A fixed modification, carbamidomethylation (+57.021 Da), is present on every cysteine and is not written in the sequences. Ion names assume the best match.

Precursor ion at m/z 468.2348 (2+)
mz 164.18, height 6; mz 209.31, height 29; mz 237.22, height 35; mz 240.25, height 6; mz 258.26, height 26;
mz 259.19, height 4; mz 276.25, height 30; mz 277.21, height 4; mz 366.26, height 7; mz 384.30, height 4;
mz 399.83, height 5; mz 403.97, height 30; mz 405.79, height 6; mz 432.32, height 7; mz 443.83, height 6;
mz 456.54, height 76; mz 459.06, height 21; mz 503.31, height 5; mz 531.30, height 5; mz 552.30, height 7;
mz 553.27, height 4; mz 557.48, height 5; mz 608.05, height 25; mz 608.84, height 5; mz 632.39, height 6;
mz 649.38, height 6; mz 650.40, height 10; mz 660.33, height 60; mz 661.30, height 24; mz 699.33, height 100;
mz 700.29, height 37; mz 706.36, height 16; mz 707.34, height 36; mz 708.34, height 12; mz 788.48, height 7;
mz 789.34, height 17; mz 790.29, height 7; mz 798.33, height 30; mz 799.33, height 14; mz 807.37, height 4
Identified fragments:
y2 276.25
y4 552.30
y5 699.33
y6 798.33
y6^2+ 399.83
b2 237.22
b3 384.30
b4 531.30
b5 660.33
b6 789.34
y2-H2O 258.26
b3-H2O 366.26
a4 503.31
a5 632.39
prec-H2O^2+ 459.06
b5 iso1 661.30
y5 iso1 700.29
b6 iso1 790.29
y6 iso1 799.33
Proposed peptide: HVFFEEK, 99%
Mods: none
Elemental formula: C45H62N10O12
Monoisotopic mass: 934.4549 Da
Precursor mass error: +0.2 ppm
Matched intensity: 59%
Bond coverage: 6 of 6
Protein match: Calreticulin (KP509_13G021500, A0A8T2TC30)
Observed mass: 934.455 Da
Specificity: one end was not made by the enzyme

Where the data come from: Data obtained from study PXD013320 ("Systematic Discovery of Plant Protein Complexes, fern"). The material is from Ceratopteris richardii. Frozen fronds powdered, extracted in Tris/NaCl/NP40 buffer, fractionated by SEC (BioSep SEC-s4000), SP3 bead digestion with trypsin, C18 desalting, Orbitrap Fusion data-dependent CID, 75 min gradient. Proteolysis: trypsin. Instrument = Orbitrap Fusion. Low-resolution MS/MS; allow 0.5 m/z on fragment masses.